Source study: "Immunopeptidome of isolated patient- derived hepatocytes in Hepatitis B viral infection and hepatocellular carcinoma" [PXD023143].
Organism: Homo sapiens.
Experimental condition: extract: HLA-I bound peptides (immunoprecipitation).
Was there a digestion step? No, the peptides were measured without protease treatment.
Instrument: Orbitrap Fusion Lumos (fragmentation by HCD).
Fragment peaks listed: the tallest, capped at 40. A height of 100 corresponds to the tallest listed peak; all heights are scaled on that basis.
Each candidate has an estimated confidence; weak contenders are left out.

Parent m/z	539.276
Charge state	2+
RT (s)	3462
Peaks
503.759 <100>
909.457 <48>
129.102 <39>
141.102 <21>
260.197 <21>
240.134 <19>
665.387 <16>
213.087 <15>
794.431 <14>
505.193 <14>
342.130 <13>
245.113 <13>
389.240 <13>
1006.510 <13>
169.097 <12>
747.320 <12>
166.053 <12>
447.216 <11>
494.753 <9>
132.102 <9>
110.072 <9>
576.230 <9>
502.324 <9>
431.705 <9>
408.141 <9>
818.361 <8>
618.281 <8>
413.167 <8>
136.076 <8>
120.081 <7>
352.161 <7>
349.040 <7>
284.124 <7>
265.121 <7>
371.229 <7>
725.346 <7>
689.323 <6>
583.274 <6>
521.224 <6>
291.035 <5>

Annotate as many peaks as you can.
132.102 is y1 +L | 260.197 is y2 +K | 389.240 is y3 +E | 502.324 is y4 +I | 665.387 is y5 +Y | 794.431 is y6 +E | 909.457 is y7 +D | 1006.510 is y8 +P | 503.759 is y8++ | 169.097 is b2 +AP | 284.124 is b3 +D | 413.167 is b4 +E | 576.230 is b5 +Y | 818.361 is b7 +IE | 371.229 is y3-H2O | 494.753 is y8-H2O++ | 141.102 is a2 | 213.087 is internal PD | 342.130 is internal PDE | 408.141 is internal DEY | 505.193 is internal PDEY | 521.224 is internal DEYI | 618.281 is internal PDEYI | 747.320 is internal PDEYIE | 136.076 is Imm-Y

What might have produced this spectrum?
* APDEYIEKL, 99%

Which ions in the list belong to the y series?
y1, y2, y3, y4, y5, y6, y7 and y8.